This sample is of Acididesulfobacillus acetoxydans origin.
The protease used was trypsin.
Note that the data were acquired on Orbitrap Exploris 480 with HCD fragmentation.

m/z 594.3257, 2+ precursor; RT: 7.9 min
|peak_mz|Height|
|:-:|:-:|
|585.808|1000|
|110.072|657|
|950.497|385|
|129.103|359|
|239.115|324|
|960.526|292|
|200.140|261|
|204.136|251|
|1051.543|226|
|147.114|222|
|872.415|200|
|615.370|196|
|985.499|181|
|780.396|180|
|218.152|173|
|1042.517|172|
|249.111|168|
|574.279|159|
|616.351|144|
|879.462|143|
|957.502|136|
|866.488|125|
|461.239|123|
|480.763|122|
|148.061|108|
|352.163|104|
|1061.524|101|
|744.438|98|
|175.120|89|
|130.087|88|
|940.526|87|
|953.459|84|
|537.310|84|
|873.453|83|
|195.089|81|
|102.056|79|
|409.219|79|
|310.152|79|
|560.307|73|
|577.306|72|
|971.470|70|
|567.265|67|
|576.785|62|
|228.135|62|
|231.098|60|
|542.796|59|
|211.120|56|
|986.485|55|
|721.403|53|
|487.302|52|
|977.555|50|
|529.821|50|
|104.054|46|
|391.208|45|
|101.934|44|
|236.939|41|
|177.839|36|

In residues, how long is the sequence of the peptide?
Number of residues: 10.

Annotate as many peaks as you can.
{"175.12": "y1 +R", "487.30": "y4 +NVV", "616.35": "y5 +E", "744.44": "y6 +K", "960.53": "y8 +SE", "480.76": "y8^2+", "537.31": "y9^2+ +L", "228.14": "b2 +NL", "200.14": "a2", "585.81": "precursor-17^2+", "102.06": "Imm-E"}

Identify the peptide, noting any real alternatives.
NLSEKENVVR
Certainty: near certain

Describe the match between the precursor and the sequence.
The calculated m/z is 594.3226, so the error is +5.3 ppm.

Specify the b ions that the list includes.
b2.

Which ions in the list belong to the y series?
y1, y4, y5, y6, y8 and y9.

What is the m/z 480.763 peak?
At m/z 480.763 the ion is y8^2+, which denotes the last 8 residues (SEKENVVR), charge 2+.